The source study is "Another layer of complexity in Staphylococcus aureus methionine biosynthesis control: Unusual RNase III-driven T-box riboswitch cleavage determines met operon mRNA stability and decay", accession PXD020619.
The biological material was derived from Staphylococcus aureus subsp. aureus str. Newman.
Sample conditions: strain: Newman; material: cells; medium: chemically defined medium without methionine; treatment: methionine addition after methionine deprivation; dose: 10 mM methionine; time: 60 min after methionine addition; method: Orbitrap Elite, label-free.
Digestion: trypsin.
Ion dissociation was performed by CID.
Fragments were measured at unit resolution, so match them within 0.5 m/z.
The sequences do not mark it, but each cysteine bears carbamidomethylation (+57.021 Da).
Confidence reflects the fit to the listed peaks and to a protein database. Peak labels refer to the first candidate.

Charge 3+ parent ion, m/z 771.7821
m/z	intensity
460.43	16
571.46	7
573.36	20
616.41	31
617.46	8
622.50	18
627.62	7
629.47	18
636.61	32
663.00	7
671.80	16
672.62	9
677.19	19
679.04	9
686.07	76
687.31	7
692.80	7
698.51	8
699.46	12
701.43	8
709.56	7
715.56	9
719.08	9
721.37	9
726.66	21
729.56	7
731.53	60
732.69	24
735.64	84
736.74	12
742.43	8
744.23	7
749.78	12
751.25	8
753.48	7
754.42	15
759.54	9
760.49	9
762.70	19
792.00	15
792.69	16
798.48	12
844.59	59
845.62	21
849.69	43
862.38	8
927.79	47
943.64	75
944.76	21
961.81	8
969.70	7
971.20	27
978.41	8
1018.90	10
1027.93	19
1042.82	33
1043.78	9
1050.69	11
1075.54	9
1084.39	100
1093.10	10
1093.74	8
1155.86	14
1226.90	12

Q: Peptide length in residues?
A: Residues: 22.

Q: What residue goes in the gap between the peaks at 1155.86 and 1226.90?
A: The step is 71.04; alanine (A) has residue mass 71.04 and matches it.

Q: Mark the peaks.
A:
1084.39 → b21++
735.64 → b14++
686.07 → b13++
943.64 → y9+
731.53 → y7+
844.59 → y8+
927.79 → y18++ or b18++
849.69 → b16++
1042.82 → y10+
636.61 → b12++
616.41 → y6+
971.20 → y19++ or b19++
732.69 → y7+ isotope
726.66 → b14-H2O++
845.62 → y8+ isotope
944.76 → y9+ isotope
573.36 → b5+
1027.93 → b20++
677.19 → b13-H2O++
460.43 → y4+
792.00 → b15++
1155.86 → y11+
749.78 → y15++
798.48 → b7-H2O+
1226.90 → y12+
1093.10 → y21++
1043.78 → y10+ isotope
721.37 → y14++
617.46 → y6+ isotope
701.43 → b6+
627.62 → b12-H2O++

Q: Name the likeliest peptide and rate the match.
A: KEDSIKDGTIALVVLDGVSLIK (confident, 99%)

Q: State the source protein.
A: Phage cI-like repressor (NWMN_0994, A0A0H3K845), residues 181 to 202.

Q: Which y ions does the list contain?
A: y4, y6, y7, y8, y9, y10, y11, y12, y14, y15 and y21.

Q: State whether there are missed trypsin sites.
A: No cut occurred after K1 and K6, so the count is 2.